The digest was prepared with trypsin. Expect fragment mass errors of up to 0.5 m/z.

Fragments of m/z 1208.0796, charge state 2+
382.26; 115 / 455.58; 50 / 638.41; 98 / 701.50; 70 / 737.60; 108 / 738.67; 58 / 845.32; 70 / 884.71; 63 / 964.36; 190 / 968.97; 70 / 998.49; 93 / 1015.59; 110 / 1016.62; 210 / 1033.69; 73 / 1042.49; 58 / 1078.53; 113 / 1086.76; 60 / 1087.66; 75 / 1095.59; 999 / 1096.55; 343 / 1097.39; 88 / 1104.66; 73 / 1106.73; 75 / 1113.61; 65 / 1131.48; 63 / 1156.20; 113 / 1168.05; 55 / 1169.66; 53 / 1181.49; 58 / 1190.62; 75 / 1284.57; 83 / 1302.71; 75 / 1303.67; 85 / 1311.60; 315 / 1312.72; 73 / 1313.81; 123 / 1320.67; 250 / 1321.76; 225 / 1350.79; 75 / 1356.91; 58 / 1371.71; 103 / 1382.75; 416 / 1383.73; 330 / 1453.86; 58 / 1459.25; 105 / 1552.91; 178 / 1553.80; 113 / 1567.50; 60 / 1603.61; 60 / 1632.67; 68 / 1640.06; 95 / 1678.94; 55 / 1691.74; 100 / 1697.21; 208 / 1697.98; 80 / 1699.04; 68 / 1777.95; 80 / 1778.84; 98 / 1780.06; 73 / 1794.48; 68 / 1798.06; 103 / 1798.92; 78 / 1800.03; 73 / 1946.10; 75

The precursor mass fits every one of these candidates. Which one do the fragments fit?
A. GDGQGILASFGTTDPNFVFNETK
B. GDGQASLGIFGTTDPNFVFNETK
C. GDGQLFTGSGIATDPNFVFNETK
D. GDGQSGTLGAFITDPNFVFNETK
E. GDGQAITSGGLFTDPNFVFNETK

Answer: C

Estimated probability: 99%
Assigned peaks: {"y9": 1095.59, "y12": 1382.75, "y9 isotope": 1096.55, "y12 isotope": 1383.73, "y11": 1311.60, "b14": 1320.67, "b14 isotope": 1321.76, "b11-NH3": 1016.62, "y16": 1697.21, "y18-H2O++": 964.36, "y14": 1552.91, "y9-NH3": 1078.53, "y14 isotope": 1553.80, "b11-H2O": 1015.59, "y6": 737.60, "y17": 1798.06, "y5": 638.41, "b18 isotope": 1778.84, "y15": 1640.06, "y8": 998.49, "b14-NH3": 1303.67, "b18": 1777.95, "y17 isotope": 1798.92, "b12-NH3": 1087.66, "b14-H2O": 1302.71, "b11": 1033.69, "b12": 1104.66, "y11 isotope": 1312.72, "b7-H2O": 701.50, "b9-H2O": 845.32, "y7": 884.71, "b12-H2O": 1086.76, "y6 isotope": 738.67}